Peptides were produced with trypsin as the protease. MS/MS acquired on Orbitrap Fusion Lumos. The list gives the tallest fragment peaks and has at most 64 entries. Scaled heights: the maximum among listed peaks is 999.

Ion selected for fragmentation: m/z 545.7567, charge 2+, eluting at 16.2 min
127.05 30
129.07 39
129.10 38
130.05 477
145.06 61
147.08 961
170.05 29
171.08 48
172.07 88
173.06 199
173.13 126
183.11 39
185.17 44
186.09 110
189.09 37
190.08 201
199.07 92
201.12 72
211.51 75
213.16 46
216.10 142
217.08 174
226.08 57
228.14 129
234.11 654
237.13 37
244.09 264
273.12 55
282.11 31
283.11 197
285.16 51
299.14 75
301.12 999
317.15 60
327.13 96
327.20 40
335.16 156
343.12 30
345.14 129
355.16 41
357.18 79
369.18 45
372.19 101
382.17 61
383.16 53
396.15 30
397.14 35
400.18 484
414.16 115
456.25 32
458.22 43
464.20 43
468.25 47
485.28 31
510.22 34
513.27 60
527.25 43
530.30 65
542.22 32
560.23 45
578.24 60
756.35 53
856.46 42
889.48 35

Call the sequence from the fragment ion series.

Precursor (2+) at m/z 545.7567: neutral mass 1089.499 Da.

y-ion ladder, read starting at the C-terminus, from H2O plus a proton (19.018):
y1 147.08: +128.06 = Q
y2 234.11: +87.03 = S
y3 335.16: +101.05 = T
y4 464.20: +129.04 = E
y5 578.24: +114.04 = N
Last y ion to MH+: 512.27 = a gap that this step does not resolve

b series, read from the N-terminus, beginning at a proton (1.007):
b2 173.06: +172.05 = a gap consistent with D + G
b3 301.12: +128.06 = Q
b4 400.18: +99.06 = V
b5 513.27: +113.09 = L/I
b7 756.35: +243.08 = a gap consistent with D + Q, or E + N
Going from the last b ion to the whole peptide (MH+ minus water): 316.15 = a gap that this step does not resolve

Sequence with mass gaps: [gap 172.05]QVLNETSQ. Mass does not tell L from I, so L stands for either.

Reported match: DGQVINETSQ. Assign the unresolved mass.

172.05 = DG (calculated 172.048)
The peptide's calculated mass is 1089.494 Da.

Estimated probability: 99%
Labelled peaks: y1-H2O = 129.07 | y1-NH3 = 130.05 | a2 = 145.06 | y1 = 147.08 | TS-H2O internal = 171.08 | b2 = 173.06 | VI-CO internal = 185.17 | GQ internal = 186.09 | TS internal = 189.09 | VI internal = 213.16 | y2-H2O = 216.10 | y2-NH3 = 217.08 | NE-H2O internal = 226.08 | QV internal = 228.14 | y2 = 234.11 | NE internal = 244.09 | a3 = 273.12 | b3-H2O = 283.11 | GQV internal = 285.16 | b3 = 301.12 | y3-H2O = 317.15 | NET-H2O internal = 327.13 | VIN internal = 327.20 | y3 = 335.16 | NET internal = 345.14 | INE internal = 357.18 | a4 = 372.19 | b4-H2O = 382.17 | b4-NH3 = 383.16 | b4 = 400.18 | VINE internal = 456.25 | INET internal = 458.22 | y4 = 464.20 | a5 = 485.28 | b5 = 513.27 | y5-H2O = 560.23 | y5 = 578.24 | b7 = 756.35